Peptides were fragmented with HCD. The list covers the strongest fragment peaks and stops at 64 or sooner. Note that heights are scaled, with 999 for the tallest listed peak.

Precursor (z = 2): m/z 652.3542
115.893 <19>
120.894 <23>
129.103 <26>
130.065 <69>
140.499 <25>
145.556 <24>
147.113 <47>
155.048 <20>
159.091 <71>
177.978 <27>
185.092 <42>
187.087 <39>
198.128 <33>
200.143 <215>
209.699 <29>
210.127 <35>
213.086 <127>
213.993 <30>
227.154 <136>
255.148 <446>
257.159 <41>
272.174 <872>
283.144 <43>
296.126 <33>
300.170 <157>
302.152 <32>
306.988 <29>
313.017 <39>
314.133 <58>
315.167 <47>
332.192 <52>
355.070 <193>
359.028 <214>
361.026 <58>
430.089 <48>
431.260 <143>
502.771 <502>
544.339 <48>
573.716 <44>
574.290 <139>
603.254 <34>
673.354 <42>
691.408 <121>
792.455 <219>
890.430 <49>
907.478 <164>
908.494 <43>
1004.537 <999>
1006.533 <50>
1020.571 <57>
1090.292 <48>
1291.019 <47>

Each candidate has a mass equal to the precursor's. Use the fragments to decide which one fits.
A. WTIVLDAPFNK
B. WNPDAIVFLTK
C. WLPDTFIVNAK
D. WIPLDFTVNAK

C, sequence WLPDTFIVNAK. b and y ions matched to peaks: 1 for A, 1 for B, 10 for C and 7 for D.

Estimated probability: 0.99
Peak annotations: 147.113: y1 | 332.192: y3 | 431.260: y4 | 544.339: y5 | 691.408: y6 | 792.455: y7 | 907.478: y8 | 1004.537: y9 | 502.771: y9++ | 300.170: b2 | 129.103: y1-H2O | 315.167: y3-NH3 | 272.174: a2 | 185.092: int(PD-CO) | 213.086: int(PD) | 314.133: int(PDT) | 673.354: int(PDTFIV) | 159.091: Imm-W